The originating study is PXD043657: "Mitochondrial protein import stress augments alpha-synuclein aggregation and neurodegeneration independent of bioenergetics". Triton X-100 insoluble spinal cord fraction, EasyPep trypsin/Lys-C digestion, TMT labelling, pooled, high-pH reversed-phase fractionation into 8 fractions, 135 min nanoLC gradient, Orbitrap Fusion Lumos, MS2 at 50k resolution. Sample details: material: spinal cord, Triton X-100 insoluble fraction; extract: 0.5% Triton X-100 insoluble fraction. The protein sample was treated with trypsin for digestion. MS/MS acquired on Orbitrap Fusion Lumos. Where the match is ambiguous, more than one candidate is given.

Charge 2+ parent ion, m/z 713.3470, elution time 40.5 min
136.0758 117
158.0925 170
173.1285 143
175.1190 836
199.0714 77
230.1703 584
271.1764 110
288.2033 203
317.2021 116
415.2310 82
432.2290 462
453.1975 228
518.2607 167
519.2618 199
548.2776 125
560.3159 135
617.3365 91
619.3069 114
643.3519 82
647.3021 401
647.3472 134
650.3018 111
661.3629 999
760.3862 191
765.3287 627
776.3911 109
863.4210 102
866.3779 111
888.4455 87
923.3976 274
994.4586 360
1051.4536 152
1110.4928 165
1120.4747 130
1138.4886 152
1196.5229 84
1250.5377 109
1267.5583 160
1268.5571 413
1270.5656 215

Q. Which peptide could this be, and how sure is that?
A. (tmt)-SDSMDTGAGSIR (0.99)

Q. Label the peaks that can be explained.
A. 661.3629 y7; 175.1190 y1; 765.3287 b5; 230.1703 whole tag; 432.2290 b2; 994.4586 y10; 923.3976 b7; 288.2033 y2; 519.2618 b3; 158.0925 y1-NH3; 1110.4928 a10; 1051.4536 b9; 1138.4886 b10; 560.3159 y6; 1120.4747 b10-H2O; 317.2021 b1; 650.3018 b4; 866.3779 b6; 271.1764 y2-NH3; 776.3911 y8; 643.3519 y7-H2O; 415.2310 y4-NH3

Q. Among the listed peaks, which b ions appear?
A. b1, b2, b3, b4, b5, b6, b7, b9 and b10.

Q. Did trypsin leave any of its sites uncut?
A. No missed sites.